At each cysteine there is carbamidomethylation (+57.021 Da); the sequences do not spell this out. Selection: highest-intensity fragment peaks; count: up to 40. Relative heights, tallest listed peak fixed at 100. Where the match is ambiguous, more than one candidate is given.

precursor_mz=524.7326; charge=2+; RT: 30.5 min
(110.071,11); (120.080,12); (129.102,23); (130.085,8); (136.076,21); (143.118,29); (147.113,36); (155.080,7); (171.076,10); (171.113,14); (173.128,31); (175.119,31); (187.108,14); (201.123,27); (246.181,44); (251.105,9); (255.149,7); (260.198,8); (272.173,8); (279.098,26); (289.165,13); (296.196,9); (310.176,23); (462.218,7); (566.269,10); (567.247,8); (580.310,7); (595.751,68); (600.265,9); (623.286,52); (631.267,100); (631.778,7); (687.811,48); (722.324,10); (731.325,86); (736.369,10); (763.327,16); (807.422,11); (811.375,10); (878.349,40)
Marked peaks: immonium Y = 136.076 | a2 = 143.118 | b2 = 171.113 | y1 = 175.119 | y4 = 600.265 | y5 = 763.327 | y6 = 878.349
Best hit: AVDYMYMR
Conf.: 99%
Modifications: none
Theoretical neutral mass: 1047.4518 Da
Precursor error: -1.1 ppm
Neutral mass: 1047.451 Da

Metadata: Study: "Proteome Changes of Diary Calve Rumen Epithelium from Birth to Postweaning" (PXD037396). Source organism: Bos taurus. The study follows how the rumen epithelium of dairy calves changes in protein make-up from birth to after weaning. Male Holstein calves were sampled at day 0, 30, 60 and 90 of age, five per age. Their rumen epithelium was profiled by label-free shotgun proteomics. Experimental condition: strain: Holstein; material: rumen epithelium. The digesting enzyme was trypsin. Fragment spectra were generated by HCD and measured on Q Exactive HF.